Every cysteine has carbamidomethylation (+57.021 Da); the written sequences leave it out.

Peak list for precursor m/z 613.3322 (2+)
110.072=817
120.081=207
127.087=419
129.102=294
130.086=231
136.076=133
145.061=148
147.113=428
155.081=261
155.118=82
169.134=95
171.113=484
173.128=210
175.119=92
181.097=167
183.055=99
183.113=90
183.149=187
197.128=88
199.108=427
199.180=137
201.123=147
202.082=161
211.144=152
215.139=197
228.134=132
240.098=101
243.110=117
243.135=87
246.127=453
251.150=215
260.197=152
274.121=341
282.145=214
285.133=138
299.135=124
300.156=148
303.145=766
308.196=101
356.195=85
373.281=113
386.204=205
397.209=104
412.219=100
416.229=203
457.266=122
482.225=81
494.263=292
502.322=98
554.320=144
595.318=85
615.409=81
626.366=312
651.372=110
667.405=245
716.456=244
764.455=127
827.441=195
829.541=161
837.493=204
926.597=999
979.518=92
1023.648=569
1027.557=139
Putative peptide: TPTVSNPILHF - very strong, 99%
Chemical formula: C57H88N14O16 | Calculated mass: 1224.6503 Da | Error: -0.3 ppm | Intensity explained: 32% | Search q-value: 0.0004 | Neutral mass: 1224.650 Da | Order not fixed by the main ion series: T1-P2, S5-N6, P7-I8, H10-F11
Assignments: 110.072 [immonium H], 120.081 [immonium F], 171.113 [a2+], 181.097 [b2-H2O+], 199.108 [b2+], 282.145 [b3-H2O+], 285.133 [y2-H2O+], 299.135 [int(SNP)], 300.156 [b3+], 303.145 [y2+], 412.219 [int(SNPI)], 416.229 [y3+], 626.366 [y5+], 827.441 [y7+], 1027.557 [y9+]

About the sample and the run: The study covers Spodoptera frugiperda and Trichoplusia ni. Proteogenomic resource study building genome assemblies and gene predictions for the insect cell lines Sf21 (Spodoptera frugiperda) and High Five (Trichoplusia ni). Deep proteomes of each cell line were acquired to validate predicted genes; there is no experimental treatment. Experimental condition: strain: Sf21; material: cells; extract: tryptic peptides, high pH reversed-phase prefractionated; method: MaxQuant Andromeda peak list, HCD FTMS. Digested with trypsin. Note that fragments of known charge are reported as if singly charged.